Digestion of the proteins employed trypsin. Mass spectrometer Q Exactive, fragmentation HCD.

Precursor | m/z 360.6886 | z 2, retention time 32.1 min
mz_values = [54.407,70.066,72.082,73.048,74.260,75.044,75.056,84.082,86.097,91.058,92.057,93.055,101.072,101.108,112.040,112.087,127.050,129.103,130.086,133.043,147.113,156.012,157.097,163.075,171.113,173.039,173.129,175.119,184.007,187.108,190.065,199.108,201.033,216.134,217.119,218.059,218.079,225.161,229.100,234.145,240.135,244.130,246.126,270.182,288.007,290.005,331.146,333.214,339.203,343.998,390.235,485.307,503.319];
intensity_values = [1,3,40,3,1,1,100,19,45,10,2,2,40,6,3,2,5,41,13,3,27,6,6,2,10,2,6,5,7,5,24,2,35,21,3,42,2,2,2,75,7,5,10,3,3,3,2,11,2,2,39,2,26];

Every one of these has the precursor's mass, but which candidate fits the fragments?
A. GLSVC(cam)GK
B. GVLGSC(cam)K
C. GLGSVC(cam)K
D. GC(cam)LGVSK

Answer: D
How many b and y ions match? 2 for A, 3 for B, 2 for C and 7 for D.

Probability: 0.99
Marked peaks: 72.082 -> immonium V, 84.082 -> immonium K-NH3, 86.097 -> immonium L/I, 101.108 -> immonium K, 129.103 -> y1-H2O, 130.086 -> y1-NH3, 133.043 -> immonium C(cam), 147.113 -> y1, 157.097 -> GV internal, 171.113 -> LG internal, 187.108 -> y4-NH3++, 190.065 -> a2, 216.134 -> y2-H2O, 217.119 -> y2-NH3, 218.059 -> b2, 234.145 -> y2, 244.130 -> GVS internal, 270.182 -> LGV internal, 331.146 -> b3, 333.214 -> y3, 390.235 -> y4, 485.307 -> y5-H2O, 503.319 -> y5